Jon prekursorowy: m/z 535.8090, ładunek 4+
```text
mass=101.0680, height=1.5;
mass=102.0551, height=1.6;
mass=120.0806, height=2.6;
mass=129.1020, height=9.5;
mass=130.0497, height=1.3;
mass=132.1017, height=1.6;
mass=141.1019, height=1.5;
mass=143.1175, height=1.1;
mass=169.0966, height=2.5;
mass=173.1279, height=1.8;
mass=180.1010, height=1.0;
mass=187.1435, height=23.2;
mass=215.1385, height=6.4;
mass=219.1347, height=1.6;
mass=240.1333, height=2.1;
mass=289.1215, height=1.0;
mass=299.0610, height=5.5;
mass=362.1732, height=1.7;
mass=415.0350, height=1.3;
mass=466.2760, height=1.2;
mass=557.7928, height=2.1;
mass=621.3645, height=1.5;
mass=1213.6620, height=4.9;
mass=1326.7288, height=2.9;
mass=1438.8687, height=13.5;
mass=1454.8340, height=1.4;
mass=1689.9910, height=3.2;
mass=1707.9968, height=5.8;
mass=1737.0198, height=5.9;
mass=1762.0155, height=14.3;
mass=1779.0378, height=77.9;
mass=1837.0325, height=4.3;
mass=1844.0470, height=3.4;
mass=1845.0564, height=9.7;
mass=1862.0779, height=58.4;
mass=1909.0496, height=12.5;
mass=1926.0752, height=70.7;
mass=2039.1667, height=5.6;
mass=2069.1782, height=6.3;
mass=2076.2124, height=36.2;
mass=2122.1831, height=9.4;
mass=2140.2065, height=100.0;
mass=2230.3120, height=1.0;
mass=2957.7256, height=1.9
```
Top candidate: TIM[+15.9949]PKDIQLARRIRGERA, probability 60%
Neutral mass: 2139.207 Da
Marked peaks:
  2140.2065 precursor
  1779.0378 y15
  1926.0752 y16
  1862.0779 y16-CH4SO
  187.1435 a2
  1762.0155 y15-NH3
  1438.8687 y12
  1909.0496 y16-NH3
  215.1385 b2
  2039.1667 y17
  362.1732 b3
  102.0551 imm. E

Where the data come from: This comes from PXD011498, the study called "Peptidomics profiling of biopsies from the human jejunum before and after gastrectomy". Sample source (organism): Homo sapiens. Sample details: material: jejunum biopsy tissue; extract: peptides, guanidine HCl homogenate, acetonitrile precipitation, HLB solid phase extraction, reduced and alkylated. A protease was not used on the sample before the peptides were measured. MS instrument: Q Exactive.